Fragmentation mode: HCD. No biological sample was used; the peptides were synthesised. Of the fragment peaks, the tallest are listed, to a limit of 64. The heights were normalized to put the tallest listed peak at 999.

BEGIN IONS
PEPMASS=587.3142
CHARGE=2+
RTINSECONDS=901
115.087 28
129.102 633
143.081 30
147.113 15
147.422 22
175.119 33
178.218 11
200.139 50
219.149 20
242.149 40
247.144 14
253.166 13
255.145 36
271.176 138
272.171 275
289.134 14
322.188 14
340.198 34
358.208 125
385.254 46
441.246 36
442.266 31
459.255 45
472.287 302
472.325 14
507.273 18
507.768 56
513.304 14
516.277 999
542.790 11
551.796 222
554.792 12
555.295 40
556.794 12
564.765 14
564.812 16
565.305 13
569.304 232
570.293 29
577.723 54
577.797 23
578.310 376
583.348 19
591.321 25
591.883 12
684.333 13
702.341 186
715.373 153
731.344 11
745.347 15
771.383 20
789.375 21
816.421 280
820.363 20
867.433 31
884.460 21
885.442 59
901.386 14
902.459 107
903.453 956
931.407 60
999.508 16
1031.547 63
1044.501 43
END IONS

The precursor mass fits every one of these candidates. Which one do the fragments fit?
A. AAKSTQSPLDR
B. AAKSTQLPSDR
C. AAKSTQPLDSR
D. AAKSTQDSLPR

D, namely AAKSTQDSLPR.

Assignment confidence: very strong, 99%
Assignments: a2 (115.087); b2 (143.081); y1 (175.119); internal AK (200.139); b3-H2O (253.166); y2-NH3 (255.145); b3 (271.176); y2 (272.171); b4-H2O (340.198); b4 (358.208); y3 (385.254); b5-H2O (441.246); b5 (459.255); y4 (472.287); y9-H2O^2 (507.273); y9-NH3^2 (507.768); y9^2 (516.277); y10-H2O^2 (542.790); y10^2 (551.796); b6-H2O (569.304); b6-NH3 (570.293); precursor-H2O^2 (578.310); b7-H2O (684.333); b7 (702.341); y6 (715.373); b8 (789.375); y7 (816.421); b9 (902.459); y8 (903.453); b10 (999.508); y9 (1031.547)